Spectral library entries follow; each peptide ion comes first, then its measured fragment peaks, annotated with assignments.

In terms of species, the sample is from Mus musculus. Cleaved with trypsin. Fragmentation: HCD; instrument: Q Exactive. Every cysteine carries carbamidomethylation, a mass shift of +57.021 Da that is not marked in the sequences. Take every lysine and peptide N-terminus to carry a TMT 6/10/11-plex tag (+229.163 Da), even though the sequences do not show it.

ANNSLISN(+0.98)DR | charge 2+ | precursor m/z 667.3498
136.076|4;
158.056|4;
158.093|10 [y1-NH3];
167.056|7;
173.150|5;
175.119|65 [y1];
175.157|2;
176.160|5;
186.153|4;
188.160|8;
225.043|6;
229.094|3 [int. NN];
229.168|2;
230.171|56 [whole tag];
231.098|2;
238.082|2;
239.095|2;
247.197|4;
248.181|2;
255.109|4;
272.136|2 [y2-H2O];
273.119|11 [y2-NH3];
273.212|8 [a1];
285.010|4;
290.146|100 [y2];
298.116|3 [int. NNS-H2O];
299.062|3;
299.662|2;
301.208|11 [b1];
316.126|7 [int. NNS];
342.998|3;
344.249|5;
358.230|3;
359.029|19;
359.168|5;
359.213|3;
370.136|2;
376.276|7;
386.272|3;
387.164|6 [y3-H2O];
387.256|4 [a2];
388.147|3 [y3-NH3];
405.174|7 [y3];
411.200|3;
415.251|5 [b2];
466.300|2;
473.331|5;
475.179|3 [y4-NH3];
492.206|3 [y4];
501.298|5 [a3];
529.294|12 [b3];
588.332|12 [a4];
598.315|4 [b4-H2O];
616.326|27 [b4];
617.878|4;
701.414|9 [a5];
711.403|2 [b5-H2O];
712.385|3 [b5-NH3];
729.410|21 [b5];
842.495|6 [b6];
1044.555|5 [b8];
1176.567|4;
1178.573|2;
1179.567|3
Est. probability: 99%

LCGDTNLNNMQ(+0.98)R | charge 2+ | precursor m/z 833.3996
133.043|3 [Imm-C(cam)];
136.076|3;
158.093|7 [y1-NH3];
173.150|6;
175.119|33 [y1];
175.156|3;
176.160|7;
186.153|5;
188.160|11;
212.067|2;
216.098|2 [int. TN];
228.135|3 [int. NL];
229.094|5 [int. NN];
229.168|5;
230.171|100 [whole tag];
248.182|4;
269.125|4;
287.136|4 [y2-NH3];
304.163|3 [y2];
315.260|20 [a1];
317.203|3;
330.235|3;
333.086|3 [int. CGD];
343.255|20 [b1];
358.229|3;
360.134|3 [int. NNM];
376.277|11;
400.165|2;
435.202|4 [y3];
475.291|3 [a2];
491.306|2;
502.259|3;
503.287|9 [b2];
532.220|5 [y4-NH3];
548.176|2;
549.245|5 [y4];
587.301|16;
646.264|4 [y5-NH3];
663.289|5 [y5];
675.334|27 [b4];
686.368|3;
776.379|10 [b5];
862.429|3 [a6];
872.415|3 [b6-H2O];
873.399|4 [b6-NH3];
890.422|27 [b6];
947.437|5;
974.440|3 [y8-NH3];
975.515|4 [a7];
991.463|24 [y8];
1003.508|4 [b7];
1117.549|3 [b8];
1163.516|4 [y10];
1231.596|3 [b9];
1306.516|3 [y11-NH3];
1323.543|9 [y11];
1436.623|3;
1490.635|4;
1491.650|4;
1493.649|4;
1507.663|5;
1508.667|11;
1510.669|7;
1511.667|10
Est. probability: 99%

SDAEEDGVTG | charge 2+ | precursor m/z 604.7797
154.108|4;
156.114|4;
159.077|11 [y2-H2O];
173.150|9;
175.119|6;
175.157|7;
176.160|14;
177.087|41 [y2];
186.153|7;
187.072|4 [int. DA];
188.160|9;
188.885|4;
199.072|4;
201.123|5 [int. VT];
224.281|3;
226.119|7;
227.067|9 [int. ED-H2O];
229.130|4;
230.160|7;
230.171|100 [whole tag];
240.252|4;
241.083|8;
245.077|6 [int. ED];
246.155|4;
247.196|6;
248.181|7;
258.145|7 [y3-H2O];
259.847|4;
260.449|4;
273.213|6;
284.088|3;
287.192|6;
303.224|10;
313.244|4;
317.204|7 [b1];
331.219|16;
334.228|4;
344.214|5;
345.199|6;
358.229|6;
359.214|9;
376.277|12;
390.256|7;
400.240|6;
401.680|4;
416.235|5;
418.251|12;
432.229|65 [b2];
444.247|3;
462.481|4;
475.272|4 [a3];
503.267|43 [b3];
547.526|4;
614.299|5 [b4-H2O];
632.310|55 [b4];
715.346|5;
733.357|8 [a5];
761.353|19 [b5];
778.380|7;
858.364|7 [b6-H2O];
873.936|4;
876.379|56 [b6];
932.401|4;
933.400|50 [b7]
Est. probability: 99%